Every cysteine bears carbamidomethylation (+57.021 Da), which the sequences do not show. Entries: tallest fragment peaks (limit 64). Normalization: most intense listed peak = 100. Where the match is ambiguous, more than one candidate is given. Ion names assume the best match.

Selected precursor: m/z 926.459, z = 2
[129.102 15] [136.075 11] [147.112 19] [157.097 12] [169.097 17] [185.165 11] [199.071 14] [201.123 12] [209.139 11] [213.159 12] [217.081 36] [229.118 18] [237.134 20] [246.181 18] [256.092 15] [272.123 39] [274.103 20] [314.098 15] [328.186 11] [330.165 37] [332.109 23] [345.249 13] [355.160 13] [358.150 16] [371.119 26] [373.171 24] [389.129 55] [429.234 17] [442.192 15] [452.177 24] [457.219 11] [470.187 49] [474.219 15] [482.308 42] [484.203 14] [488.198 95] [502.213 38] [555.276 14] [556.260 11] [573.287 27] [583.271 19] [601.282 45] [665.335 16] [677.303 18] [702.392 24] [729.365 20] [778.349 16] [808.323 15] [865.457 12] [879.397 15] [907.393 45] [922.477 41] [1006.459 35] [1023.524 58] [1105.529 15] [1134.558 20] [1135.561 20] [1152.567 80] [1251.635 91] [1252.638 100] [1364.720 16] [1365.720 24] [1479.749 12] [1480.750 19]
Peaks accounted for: {"y1 +K": 147.112, "y2 +V": 246.181, "y3 +V": 345.249, "y4 +H": 482.308, "y6 +GY": 702.392, "y7 +Y": 865.457, "y8 +G": 922.477, "y9 +T": 1023.524, "y10 +E": 1152.567, "y11 +V": 1251.635, "y12 +I": 1364.720, "y13 +D": 1479.749, "b2 +VG": 157.097, "b3 +D": 272.123, "b4 +T": 373.171, "b5 +D": 488.198, "b6 +I": 601.282, "y10-H2O": 1134.558, "b4-H2O": 355.160, "b5-H2O": 470.187, "b6-H2O": 583.271, "a2": 129.102, "a6": 573.287, "internal IV-CO": 185.165, "internal DT-H2O": 199.071, "internal DI-CO": 201.123, "internal HV-CO": 209.139, "internal IV": 213.159, "internal DT": 217.081, "internal DI": 229.118, "internal HV": 237.134, "internal GDT-H2O": 256.092, "internal GDT": 274.103, "internal DTD-H2O": 314.098, "internal DIV": 328.186, "internal TDI": 330.165, "internal DTD": 332.109, "internal GYH": 358.150, "internal GDTD": 389.129, "internal TDIV": 429.234, "internal GYHV": 457.219, "immonium Y": 136.075, "y10-H2O M+1": 1135.561, "y11 M+1": 1252.638, "y12 M+1": 1365.720, "y13 M+1": 1480.750}
Top hit: VGDTDIVETGYGYHVVK, 0.99
Modifications: none
Molecular formula: C83H126N20O28
Explained intensity: 78%
Cleavages seen: 14 of 16
Order not shown by the fragments: V1-G2, G12-Y13

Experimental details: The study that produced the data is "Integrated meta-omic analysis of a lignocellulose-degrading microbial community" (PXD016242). Recorded for this sample: organism: SEM1b microbial consortium (Ruminiclostridium thermocellum, Coprothermobacter proteolyticus, Methanothermobacter thermautotrophicus and others); material: cells from culture; medium: spruce cellulose medium; time: 18 h. For digestion, trypsin was used. Data were collected with HCD fragmentation on Q Exactive.